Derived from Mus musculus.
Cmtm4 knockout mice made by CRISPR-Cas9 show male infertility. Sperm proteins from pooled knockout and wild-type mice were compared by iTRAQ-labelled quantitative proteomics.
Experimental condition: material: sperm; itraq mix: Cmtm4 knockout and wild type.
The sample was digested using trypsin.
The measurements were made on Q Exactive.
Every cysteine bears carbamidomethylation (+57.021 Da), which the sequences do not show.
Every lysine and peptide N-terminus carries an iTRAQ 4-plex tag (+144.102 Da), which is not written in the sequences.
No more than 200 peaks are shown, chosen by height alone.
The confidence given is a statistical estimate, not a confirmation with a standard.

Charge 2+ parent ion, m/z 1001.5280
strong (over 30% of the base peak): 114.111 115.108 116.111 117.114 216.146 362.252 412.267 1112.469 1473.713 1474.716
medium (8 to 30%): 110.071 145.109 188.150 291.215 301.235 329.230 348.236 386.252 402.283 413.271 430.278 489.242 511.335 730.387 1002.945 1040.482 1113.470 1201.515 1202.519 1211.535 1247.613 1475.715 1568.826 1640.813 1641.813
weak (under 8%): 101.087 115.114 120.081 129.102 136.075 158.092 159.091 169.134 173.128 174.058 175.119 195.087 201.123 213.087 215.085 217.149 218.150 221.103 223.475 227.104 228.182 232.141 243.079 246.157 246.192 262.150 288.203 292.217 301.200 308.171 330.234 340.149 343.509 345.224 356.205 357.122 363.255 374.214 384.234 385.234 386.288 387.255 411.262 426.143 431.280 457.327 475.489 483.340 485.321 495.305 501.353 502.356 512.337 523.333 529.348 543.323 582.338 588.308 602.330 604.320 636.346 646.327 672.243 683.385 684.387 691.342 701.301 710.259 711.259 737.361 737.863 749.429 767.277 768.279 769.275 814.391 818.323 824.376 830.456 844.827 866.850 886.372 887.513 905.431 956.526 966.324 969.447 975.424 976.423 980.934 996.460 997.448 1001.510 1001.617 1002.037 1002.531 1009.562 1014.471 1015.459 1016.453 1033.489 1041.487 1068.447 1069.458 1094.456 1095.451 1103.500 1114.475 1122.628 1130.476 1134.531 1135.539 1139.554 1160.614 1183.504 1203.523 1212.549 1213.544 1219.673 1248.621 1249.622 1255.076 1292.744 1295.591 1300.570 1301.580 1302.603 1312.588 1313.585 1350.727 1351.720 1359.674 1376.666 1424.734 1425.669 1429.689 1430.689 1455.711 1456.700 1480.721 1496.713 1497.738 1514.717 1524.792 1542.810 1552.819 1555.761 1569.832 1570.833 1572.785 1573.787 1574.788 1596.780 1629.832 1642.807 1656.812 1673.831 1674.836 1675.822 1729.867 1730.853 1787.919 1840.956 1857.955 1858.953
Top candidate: ALTVPELTQQMFDAK plus a sodium ion in place of a proton (+21.982 Da), site not determined, probability 0.90
Ion assignments: reporter 114.111 | reporter 115.108 | reporter 115.114 | reporter 116.111 | reporter 117.114 | immonium F 120.081 | intact tag 145.109 | internal TV-CO 173.128 | a1 188.150 | internal TV 201.123 | b1 216.146 | b1 13C 217.149 | internal PE 227.104 | y1 291.215 | y1 13C 292.217 | a2 301.235 | b2 329.230 | b2 13C 330.234 | y2-NH3 345.224 | y2 362.252 | y2 13C 363.255 | a3 402.283 | internal LTVP 411.262 | b3-H2O 412.267 | b3-H2O 13C 413.271 | b3 430.278 | b3 13C 431.280 | a4 501.353 | a4 13C 502.356 | b4-H2O 511.335 | b4-H2O 13C 512.337 | b4 529.348 | y4 646.327 | y11 2+ 737.361 | y11 2+ 13C 737.863 | y6 905.431 | y7 1033.489 | y8 1134.531 | y8 13C 1135.539 | y9 1247.613 | y9 13C 1248.621 | y9 13C2 1249.622 | y10 1376.666 | y11-H2O 1455.711 | y11 1473.713 | y11 13C 1474.716 | y11 13C2 1475.715 | y12-NH3 1555.761 | y12 1572.785 | y12 13C 1573.787 | y12 13C2 1574.788 | b13 1640.813 | b13 13C 1641.813 | b13 13C2 1642.807 | y13-NH3 1656.812 | y13 1673.831 | y13 13C 1674.836